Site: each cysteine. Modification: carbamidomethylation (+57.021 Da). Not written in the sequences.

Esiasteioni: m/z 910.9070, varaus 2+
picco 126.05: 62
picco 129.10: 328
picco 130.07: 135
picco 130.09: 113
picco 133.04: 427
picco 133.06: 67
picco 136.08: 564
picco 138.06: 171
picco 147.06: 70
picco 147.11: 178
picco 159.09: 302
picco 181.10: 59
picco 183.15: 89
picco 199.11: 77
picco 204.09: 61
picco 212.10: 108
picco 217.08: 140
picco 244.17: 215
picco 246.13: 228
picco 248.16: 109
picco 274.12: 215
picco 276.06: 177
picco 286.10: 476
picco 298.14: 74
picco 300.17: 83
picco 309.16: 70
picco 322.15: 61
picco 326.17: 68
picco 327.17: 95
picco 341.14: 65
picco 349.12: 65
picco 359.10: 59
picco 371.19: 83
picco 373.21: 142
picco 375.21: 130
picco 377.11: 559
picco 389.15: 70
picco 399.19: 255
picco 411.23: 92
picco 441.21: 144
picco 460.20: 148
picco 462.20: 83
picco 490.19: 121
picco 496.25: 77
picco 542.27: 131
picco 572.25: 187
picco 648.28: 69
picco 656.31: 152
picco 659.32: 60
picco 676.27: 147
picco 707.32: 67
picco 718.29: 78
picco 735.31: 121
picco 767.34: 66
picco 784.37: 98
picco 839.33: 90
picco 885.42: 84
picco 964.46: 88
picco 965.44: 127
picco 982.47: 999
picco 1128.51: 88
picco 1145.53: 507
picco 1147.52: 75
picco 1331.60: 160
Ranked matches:
#1 TDCLWYPTQNMYTK (prob. 0.99)
Modifications: only the fixed ones
Formula: C81H117N19O25S2
Calculated monoisotopic mass: 1819.7909 Da
Mass error: +4.7 ppm
Matched intensity: 74%
Backbone bonds with an ion: 12 of 13
Measured neutral mass: 1819.799 Da
Termini: one end was not made by the enzyme
Ions assigned:
129.10 y1-H2O
130.09 y1-NH3
133.04 C(cam) immonium
136.08 Y immonium
147.11 y1
159.09 W immonium
181.10 int(PT-H2O)
199.11 int(PT)
217.08 b2
246.13 int(CL-CO)
248.16 y2
274.12 int(CL)
276.06 int(DC)
300.17 int(LW)
309.16 int(PTQ-H2O)
327.17 int(PTQ)
349.12 a3
359.10 b3-H2O
377.11 b3
389.15 int(DCL)
411.23 y3
441.21 int(PTQN)
460.20 int(CLW)
462.20 a4
490.19 b4
542.27 y4
572.25 int(PTQNM)
648.28 a5
656.31 y5
676.27 b5
735.31 int(PTQNMY)
767.34 y6-NH3
784.37 y6
839.33 b6
885.42 y7
964.46 y8-H2O
965.44 y8-NH3
982.47 y8
1128.51 y9-NH3
1145.53 y9
1331.60 y10

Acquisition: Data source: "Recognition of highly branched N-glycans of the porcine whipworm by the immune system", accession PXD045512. Sample organism: Trichuris suis. Digestion: trypsin. The data come from Q Exactive.